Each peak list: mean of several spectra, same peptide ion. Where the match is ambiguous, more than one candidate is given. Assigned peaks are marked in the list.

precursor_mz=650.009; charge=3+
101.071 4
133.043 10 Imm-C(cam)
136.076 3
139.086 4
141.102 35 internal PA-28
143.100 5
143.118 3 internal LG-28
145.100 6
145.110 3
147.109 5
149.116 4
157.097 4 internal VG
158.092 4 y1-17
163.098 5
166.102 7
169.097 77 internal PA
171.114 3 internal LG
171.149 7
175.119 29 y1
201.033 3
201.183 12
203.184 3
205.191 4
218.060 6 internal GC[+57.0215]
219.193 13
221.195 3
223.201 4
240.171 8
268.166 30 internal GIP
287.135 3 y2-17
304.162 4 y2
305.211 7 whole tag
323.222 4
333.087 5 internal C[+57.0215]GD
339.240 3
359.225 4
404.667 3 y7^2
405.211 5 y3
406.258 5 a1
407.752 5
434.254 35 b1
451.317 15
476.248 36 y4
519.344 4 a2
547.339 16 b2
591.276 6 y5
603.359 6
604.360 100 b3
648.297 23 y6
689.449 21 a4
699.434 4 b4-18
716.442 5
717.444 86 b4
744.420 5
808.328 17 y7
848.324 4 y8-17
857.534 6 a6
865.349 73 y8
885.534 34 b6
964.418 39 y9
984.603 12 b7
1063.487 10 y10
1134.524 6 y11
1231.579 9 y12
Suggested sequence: [+304.2054]-ELGIPAVVGC[+57.0215]GDATER
Probability: 0.99
Monoisotopic mass: 1947.0038 Da
Intensity explained: 84%
Backbone bonds with an ion: 15 of 15
Source protein: Phosphoenolpyruvate synthase (ppsA, P23538)
Location: 428-443
Species: Escherichia coli

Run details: Organism of origin: Escherichia coli. Ion dissociation was performed by HCD.